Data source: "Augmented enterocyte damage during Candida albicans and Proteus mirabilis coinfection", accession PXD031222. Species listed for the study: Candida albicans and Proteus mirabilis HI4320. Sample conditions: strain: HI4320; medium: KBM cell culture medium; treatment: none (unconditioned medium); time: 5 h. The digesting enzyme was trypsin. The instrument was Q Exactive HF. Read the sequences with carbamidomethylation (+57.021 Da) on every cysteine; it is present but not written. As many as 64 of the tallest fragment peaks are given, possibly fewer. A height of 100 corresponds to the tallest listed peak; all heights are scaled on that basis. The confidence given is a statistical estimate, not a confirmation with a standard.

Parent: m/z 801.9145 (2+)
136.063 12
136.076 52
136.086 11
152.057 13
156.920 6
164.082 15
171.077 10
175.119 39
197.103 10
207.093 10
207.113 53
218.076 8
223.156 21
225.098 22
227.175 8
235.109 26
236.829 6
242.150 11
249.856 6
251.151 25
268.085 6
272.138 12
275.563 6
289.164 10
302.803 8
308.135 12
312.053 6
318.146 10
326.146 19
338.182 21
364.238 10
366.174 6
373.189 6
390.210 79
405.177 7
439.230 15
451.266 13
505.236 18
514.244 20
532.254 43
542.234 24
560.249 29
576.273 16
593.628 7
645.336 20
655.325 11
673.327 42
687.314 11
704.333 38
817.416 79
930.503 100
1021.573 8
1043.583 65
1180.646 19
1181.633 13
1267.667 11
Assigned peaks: 175.119 -> y1, 289.164 -> y2, 390.210 -> y3, 505.236 -> y4, 576.273 -> y5, 704.333 -> y6, 817.416 -> y7, 930.503 -> y8, 1043.583 -> y9, 1180.646 -> y10, 1267.667 -> y11, 235.109 -> b2, 560.249 -> b5, 673.327 -> b6, 272.138 -> y2-NH3, 373.189 -> y3-NH3, 687.314 -> y6-NH3, 318.146 -> b3-H2O, 405.177 -> b4-H2O, 542.234 -> b5-H2O, 655.325 -> b6-H2O, 207.113 -> a2, 532.254 -> a5, 645.336 -> a6, 197.103 -> internal SH-CO, 223.156 -> internal HL-CO, 225.098 -> internal SH, 227.175 -> internal LI, 242.150 -> internal LQ, 251.151 -> internal HL, 308.135 -> internal TSH-H2O, 326.146 -> internal TSH, 338.182 -> internal SHL, 364.238 -> internal HLI, 439.230 -> internal TSHL, 451.266 -> internal SHLI, 136.076 -> immonium Y
Matches:
1. AYTSHLILQADTNR, 0.99
Mods: none | Formula: C69H111N21O23 | Monoisotopic mass: 1601.8162 Da | Intensity explained: 85% | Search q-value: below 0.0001 | Protein match: Signal sensing protein (PMI2841, B4EZ81) | Residues: 138-151 | Protein's organism: Proteus mirabilis | Measured neutral mass: 1601.814 Da